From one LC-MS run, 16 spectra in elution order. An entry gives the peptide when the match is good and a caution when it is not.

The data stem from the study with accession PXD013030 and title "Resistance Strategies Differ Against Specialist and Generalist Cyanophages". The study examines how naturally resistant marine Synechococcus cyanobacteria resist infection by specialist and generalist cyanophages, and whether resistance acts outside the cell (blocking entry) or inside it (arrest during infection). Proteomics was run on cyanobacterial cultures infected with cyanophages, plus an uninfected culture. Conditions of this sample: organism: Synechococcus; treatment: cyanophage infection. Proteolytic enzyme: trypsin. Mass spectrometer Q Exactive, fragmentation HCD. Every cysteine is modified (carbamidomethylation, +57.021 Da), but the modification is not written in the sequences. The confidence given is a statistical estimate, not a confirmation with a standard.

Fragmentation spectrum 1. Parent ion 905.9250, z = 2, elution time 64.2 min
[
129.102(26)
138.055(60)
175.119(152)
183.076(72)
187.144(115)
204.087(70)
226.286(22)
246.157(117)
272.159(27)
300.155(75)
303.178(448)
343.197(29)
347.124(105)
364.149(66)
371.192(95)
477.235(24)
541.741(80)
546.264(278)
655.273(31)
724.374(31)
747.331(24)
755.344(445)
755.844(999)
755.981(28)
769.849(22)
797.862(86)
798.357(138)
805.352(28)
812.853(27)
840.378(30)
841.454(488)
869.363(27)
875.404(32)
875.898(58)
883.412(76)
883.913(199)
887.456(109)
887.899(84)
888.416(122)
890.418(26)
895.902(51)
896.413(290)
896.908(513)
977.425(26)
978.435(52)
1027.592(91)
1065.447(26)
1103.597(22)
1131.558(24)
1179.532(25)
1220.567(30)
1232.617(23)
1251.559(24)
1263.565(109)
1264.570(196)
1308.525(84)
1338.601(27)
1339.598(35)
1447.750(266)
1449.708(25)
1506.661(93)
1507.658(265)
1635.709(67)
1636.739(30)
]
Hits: no confident match

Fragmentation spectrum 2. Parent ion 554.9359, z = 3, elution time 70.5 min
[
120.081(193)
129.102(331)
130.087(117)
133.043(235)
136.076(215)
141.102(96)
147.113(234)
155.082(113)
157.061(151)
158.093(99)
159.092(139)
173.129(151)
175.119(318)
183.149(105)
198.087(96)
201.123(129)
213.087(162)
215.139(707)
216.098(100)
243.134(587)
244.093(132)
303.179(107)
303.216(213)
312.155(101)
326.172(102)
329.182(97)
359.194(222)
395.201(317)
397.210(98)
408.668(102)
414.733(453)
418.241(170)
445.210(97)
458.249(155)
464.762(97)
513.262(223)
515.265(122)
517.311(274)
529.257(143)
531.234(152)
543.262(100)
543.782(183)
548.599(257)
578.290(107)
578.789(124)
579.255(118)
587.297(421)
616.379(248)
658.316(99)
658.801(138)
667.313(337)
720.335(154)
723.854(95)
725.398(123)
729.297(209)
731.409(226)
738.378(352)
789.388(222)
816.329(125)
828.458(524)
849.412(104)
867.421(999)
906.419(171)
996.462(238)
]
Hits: not identified

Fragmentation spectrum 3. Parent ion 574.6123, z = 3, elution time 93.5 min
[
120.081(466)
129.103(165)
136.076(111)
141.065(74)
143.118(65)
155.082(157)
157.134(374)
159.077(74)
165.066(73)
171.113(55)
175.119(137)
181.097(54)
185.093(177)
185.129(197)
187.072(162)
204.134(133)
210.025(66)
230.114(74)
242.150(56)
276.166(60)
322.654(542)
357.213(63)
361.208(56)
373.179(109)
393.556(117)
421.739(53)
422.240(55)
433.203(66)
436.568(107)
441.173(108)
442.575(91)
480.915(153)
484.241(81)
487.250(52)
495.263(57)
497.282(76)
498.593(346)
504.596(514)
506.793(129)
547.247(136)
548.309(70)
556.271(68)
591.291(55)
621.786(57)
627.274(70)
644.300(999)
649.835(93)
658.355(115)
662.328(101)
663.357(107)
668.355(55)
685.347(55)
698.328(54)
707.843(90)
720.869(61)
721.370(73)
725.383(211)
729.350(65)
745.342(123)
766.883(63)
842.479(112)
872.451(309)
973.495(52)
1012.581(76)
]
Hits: none found

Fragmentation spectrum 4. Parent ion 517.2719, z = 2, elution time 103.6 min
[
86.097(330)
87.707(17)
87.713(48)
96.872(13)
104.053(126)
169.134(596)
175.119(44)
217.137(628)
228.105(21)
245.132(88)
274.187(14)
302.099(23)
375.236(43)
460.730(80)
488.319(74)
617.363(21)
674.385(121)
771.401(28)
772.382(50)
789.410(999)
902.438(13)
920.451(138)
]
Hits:
* MDGLELLSR: 0.90
Matched intensity: 18%
Cleavages seen: 4 of 8
Peak annotations: 175.119 y1 | 375.236 y3 | 488.319 y4 | 617.363 y5 | 86.097 imm(L/I) | 104.053 imm(M)

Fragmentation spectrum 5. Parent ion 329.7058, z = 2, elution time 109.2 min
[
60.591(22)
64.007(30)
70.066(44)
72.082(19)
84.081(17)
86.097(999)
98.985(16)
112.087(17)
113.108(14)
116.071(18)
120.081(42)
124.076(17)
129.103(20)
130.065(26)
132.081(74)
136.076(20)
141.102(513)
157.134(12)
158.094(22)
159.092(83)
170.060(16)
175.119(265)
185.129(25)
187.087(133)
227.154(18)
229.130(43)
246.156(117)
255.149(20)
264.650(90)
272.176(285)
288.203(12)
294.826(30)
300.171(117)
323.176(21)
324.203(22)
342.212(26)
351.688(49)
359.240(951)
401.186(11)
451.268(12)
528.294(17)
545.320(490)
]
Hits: no confident match

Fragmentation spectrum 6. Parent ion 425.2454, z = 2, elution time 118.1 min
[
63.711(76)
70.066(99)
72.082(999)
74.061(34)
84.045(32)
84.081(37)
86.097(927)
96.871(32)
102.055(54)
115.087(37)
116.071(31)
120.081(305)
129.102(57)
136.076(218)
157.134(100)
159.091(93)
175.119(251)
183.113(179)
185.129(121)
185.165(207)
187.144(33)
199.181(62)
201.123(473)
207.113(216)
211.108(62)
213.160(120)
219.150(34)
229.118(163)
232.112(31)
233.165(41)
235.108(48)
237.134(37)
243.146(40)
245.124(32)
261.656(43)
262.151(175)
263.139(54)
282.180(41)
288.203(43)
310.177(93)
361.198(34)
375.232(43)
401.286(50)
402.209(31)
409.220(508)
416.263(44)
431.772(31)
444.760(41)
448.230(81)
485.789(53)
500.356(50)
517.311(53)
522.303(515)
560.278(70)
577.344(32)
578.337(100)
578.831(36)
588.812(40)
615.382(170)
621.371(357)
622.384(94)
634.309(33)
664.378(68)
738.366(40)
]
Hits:
* EVVLFSR: 0.85
* another sequence or form: 0.15
Matched intensity: 67%
Cleavages seen: 5 of 6
Peak annotations: 175.119 y1 | 262.151 y2 | 409.220 y3 | 522.303 y4 | 261.656 y4²⁺ | 621.371 y5 | 229.118 b2 | 245.124 y2-NH3 | 211.108 b2-H2O | 310.177 b3-H2O | 102.055 a1 | 201.123 a2 | 185.165 int VL-CO | 207.113 int FS-CO | 213.160 int VL | 235.108 int FS | 72.082 imm(V) | 84.045 imm(E-H2O) | 86.097 imm(L/I) | 120.081 imm(F)

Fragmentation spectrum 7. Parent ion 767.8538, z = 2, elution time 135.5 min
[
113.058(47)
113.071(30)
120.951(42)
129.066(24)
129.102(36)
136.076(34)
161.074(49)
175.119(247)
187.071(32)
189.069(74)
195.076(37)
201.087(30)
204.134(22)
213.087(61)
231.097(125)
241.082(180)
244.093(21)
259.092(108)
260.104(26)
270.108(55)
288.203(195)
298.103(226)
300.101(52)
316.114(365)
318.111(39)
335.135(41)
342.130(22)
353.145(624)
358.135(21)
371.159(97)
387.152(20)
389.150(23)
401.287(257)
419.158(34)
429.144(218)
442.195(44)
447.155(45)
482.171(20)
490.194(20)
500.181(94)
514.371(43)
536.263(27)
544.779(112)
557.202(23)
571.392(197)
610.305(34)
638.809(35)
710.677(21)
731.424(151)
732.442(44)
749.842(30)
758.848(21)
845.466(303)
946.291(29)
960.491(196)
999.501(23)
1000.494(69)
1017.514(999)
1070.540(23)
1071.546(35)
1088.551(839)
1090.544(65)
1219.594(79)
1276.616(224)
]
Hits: none found

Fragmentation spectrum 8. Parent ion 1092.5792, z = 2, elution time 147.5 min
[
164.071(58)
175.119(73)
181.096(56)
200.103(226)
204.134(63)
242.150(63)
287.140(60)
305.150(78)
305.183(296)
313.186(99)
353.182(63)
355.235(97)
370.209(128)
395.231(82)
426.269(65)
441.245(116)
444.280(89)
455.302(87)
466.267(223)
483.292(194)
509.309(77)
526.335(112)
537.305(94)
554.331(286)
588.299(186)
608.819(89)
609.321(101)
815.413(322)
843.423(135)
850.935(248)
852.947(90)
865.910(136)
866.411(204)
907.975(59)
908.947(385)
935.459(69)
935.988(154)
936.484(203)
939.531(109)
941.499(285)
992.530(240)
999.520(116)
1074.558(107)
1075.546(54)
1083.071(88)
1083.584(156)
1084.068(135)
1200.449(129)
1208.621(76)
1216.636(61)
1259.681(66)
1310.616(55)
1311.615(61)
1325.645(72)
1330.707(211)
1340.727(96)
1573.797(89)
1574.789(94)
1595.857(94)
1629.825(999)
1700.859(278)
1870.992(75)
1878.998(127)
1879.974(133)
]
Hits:
* AQLGLAPSDAFIRPSAPADTGK picked at isotope +1: 0.90
Matched intensity: 59%
Cleavages seen: 12 of 21
Peak annotations: 204.134 y2 | 305.183 y3 | 588.299 y6 | 843.423 y9 | 999.520 y10 | 1259.681 y12 | 1330.707 y13 | 1629.825 y16 | 815.413 y16²⁺ | 1700.859 y17 | 850.935 y17²⁺ | 935.988 y19²⁺ | 992.530 y20²⁺ | 200.103 b2 | 313.186 b3 | 370.209 b4 | 483.292 b5 | 554.331 b6 | 1340.727 b13 | 1595.857 b16 | 353.182 b4-NH3 | 466.267 b5-NH3 | 537.305 b6-NH3 | 526.335 a6 | 1083.071 precursor-H2O²⁺ | 242.150 int QL | 355.235 int LGLA | 936.484 y19²⁺ 13C

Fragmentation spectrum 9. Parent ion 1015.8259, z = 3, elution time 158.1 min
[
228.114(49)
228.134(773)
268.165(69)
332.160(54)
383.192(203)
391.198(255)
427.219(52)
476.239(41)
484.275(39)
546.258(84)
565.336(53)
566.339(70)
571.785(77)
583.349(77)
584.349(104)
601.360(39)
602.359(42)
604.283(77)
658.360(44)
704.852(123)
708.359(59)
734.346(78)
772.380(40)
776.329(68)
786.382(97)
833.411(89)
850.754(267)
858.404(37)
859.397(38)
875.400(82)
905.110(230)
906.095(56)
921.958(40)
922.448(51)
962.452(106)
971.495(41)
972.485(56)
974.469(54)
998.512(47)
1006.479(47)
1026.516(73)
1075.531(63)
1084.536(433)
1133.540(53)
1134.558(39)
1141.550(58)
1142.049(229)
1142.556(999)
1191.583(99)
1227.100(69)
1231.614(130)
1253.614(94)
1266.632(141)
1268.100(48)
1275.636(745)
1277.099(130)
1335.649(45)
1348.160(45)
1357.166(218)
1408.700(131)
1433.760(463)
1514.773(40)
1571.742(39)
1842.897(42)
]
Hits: unassigned

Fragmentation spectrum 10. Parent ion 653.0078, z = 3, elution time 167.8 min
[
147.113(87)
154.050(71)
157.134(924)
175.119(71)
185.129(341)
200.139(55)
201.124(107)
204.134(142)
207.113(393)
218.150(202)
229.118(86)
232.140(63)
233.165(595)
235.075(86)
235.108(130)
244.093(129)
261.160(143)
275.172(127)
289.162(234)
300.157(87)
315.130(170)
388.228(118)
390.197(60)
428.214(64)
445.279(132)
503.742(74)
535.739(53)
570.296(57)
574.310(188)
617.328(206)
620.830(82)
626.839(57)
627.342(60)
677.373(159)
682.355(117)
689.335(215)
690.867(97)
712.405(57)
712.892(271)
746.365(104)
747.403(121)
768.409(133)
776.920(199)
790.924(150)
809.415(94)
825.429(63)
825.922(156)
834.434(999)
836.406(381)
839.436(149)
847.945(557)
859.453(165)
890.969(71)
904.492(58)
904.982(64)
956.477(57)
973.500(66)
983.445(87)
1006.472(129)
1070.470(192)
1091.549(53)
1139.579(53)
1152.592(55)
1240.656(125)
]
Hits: unidentified

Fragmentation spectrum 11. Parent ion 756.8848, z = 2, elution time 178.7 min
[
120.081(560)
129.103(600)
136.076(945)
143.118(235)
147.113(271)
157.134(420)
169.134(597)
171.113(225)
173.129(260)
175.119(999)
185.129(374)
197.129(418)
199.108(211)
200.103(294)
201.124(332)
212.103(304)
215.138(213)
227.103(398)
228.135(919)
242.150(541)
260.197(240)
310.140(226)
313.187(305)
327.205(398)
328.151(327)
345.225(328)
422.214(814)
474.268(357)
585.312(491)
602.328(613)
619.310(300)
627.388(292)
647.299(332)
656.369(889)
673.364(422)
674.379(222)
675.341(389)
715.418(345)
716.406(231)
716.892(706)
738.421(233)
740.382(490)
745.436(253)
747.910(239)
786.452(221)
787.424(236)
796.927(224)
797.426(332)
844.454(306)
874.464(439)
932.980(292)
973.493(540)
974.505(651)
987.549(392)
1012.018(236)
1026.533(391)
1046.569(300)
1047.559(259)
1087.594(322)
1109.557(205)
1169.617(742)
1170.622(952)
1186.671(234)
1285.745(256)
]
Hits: unidentified

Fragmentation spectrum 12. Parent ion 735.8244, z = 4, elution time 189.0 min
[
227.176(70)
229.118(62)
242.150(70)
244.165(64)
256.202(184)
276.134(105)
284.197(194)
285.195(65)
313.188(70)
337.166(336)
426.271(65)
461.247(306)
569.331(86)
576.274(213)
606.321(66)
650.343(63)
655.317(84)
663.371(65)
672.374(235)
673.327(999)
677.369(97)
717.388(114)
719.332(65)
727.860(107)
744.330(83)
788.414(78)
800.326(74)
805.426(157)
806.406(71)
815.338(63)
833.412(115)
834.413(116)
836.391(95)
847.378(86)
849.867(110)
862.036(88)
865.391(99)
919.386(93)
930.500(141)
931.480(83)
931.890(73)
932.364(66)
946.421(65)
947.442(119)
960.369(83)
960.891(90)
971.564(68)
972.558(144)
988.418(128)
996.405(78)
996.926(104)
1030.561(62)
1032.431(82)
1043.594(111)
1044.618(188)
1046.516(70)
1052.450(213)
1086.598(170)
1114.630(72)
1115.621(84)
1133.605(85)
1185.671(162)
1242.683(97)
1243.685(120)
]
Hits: unassigned

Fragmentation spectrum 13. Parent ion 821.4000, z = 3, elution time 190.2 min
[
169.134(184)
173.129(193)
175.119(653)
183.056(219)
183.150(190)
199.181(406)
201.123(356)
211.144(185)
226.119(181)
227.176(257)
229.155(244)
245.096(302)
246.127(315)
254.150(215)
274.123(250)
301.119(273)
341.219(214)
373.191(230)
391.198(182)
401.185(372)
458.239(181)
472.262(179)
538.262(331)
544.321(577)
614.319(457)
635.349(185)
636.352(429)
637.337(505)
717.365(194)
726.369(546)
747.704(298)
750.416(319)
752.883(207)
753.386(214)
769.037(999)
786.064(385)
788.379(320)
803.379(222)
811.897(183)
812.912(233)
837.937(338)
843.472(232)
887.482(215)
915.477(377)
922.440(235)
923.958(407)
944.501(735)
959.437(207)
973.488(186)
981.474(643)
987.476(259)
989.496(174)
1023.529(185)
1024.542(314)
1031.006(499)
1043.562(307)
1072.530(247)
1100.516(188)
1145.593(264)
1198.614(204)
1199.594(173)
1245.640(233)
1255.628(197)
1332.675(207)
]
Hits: not identified

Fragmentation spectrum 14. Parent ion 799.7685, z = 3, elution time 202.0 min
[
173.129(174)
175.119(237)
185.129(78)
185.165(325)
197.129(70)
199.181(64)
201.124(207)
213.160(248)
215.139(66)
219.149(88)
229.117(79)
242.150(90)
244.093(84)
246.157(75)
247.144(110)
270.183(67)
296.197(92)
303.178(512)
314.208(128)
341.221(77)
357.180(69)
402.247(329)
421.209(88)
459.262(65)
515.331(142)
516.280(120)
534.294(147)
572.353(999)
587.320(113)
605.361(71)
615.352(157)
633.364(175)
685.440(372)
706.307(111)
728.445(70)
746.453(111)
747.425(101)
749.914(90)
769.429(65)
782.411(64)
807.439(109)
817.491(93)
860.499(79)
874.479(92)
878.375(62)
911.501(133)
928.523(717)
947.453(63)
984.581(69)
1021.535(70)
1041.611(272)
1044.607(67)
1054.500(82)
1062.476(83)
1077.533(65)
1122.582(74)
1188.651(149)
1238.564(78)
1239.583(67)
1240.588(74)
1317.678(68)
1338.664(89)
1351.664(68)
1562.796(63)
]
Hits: none found

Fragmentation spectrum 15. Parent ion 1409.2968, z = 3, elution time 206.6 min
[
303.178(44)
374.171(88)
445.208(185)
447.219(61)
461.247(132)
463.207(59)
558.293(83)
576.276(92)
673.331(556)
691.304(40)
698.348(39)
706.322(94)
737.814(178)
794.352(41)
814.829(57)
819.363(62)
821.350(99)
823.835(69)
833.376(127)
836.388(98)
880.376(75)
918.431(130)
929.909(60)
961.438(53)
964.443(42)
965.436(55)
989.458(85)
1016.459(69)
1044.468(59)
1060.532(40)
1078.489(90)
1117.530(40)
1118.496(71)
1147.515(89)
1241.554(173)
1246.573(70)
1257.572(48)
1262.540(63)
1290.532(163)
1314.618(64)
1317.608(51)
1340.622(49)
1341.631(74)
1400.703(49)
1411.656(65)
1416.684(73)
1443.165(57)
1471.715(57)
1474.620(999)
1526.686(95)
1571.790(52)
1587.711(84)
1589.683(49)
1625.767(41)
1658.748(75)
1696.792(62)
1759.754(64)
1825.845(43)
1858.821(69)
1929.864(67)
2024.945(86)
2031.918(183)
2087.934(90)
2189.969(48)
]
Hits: no peptide assigned

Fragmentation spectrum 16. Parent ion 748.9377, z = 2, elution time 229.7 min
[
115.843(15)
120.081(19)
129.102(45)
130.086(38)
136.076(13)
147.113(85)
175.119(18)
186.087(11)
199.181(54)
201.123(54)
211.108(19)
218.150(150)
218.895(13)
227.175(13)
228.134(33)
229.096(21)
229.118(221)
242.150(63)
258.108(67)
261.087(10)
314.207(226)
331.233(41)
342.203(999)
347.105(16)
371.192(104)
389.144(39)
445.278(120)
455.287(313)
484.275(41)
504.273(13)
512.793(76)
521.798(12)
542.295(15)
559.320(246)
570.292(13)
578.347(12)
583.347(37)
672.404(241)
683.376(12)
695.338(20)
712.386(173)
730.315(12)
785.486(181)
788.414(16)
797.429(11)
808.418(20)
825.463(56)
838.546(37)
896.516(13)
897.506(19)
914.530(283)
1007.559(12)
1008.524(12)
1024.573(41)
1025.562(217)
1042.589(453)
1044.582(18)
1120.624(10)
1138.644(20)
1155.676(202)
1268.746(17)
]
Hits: no reliable match